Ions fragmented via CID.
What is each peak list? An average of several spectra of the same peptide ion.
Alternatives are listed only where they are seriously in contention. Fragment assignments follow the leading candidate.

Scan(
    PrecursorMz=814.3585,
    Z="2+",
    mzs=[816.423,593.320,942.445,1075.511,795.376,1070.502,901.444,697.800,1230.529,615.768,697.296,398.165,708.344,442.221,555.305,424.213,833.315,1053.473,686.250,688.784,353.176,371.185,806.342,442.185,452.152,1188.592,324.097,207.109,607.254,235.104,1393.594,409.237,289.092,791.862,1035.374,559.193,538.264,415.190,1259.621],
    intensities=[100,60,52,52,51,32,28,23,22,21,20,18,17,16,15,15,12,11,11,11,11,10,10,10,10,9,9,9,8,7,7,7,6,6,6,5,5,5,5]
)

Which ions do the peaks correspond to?
409.24 = y3; 593.32 = y5; 708.34 = y6; 795.38 = y7; 942.45 = y8; 1070.50 = y9; 1230.53 = y10; 615.77 = y10 2+; 1393.59 = y11; 697.30 = y11 2+; 235.10 = b2; 398.17 = b3; 686.25 = b5; 833.32 = b6; 1035.37 = b8; 1053.47 = y9-NH3; 607.25 = y10-NH3 2+; 688.78 = y11-NH3 2+; 207.11 = a2; 289.09 = internal C[Carbamidomethyl]Q; 324.10 = internal YC[Carbamidomethyl]; 452.15 = internal YC[Carbamidomethyl]Q; 697.80 = y11 2+ 13C

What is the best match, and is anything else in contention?
- SFYC[Carbamidomethyl]QFSDPSYVK: firm

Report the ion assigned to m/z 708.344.
m/z 708.344 represents y6, namely the last 6 residues (DPSYVK), charge 1+.

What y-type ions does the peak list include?
y3, y5, y6, y7, y8, y9, y10 and y11.

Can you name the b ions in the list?
b2, b3, b5, b6 and b8.